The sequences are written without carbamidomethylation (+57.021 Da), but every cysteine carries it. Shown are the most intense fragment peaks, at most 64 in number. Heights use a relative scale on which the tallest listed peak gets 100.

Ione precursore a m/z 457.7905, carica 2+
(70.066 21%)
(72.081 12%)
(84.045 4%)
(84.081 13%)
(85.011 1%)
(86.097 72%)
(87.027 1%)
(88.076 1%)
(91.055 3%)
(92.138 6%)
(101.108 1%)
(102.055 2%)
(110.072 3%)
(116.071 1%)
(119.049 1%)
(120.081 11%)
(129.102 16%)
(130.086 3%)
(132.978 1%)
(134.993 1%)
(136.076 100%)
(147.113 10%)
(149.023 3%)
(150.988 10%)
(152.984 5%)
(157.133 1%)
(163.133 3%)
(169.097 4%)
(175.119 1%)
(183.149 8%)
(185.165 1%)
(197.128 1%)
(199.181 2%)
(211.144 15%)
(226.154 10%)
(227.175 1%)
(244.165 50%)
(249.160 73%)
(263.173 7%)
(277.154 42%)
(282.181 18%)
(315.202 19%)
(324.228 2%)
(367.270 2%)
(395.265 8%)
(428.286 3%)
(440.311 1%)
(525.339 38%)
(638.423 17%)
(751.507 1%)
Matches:
1. YLIPLAPK, 0.99
Chemical formula: C46H75N9O10 | Backbone bonds with an ion: 7 of 7 | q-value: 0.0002 | From protein: Adenylate cyclase (RIL182_03257, C7G7B5) | Position in protein: 85-92 | Taxon: Roseburia intestinalis | Order not shown by the fragments: none
Fragment annotation:
ion	m/z
immonium Y	136.076
a2	249.160
immonium L/I	86.097
y2	244.165
b2	277.154
y5	525.339
immonium P	70.066
y3	315.202
int PLA	282.181
y6	638.423
y1-H2O	129.102
int IP	211.144
immonium K-NH3	84.081
y1	147.113
y2-H2O	226.154
int IP-CO	183.149
int IPLA	395.265
y5(2+)	263.173
int AP	169.097
y4	428.286
y1-NH3	130.086
int LIP	324.228
int LI-CO	199.181
immonium K	101.108
y7	751.507
int LI	227.175

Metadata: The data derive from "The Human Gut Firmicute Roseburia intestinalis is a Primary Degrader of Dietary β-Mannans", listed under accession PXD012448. The specimen is from Roseburia intestinalis L1-82. Experimental condition: strain: L1-82; genome: PRJNA30005; medium: YCFA with 0.5% acetylated galactoglucomannan; time: mid-exponential phase. Cleavage enzyme: trypsin. The fragmentation method was HCD, and the measurements were made on Q Exactive.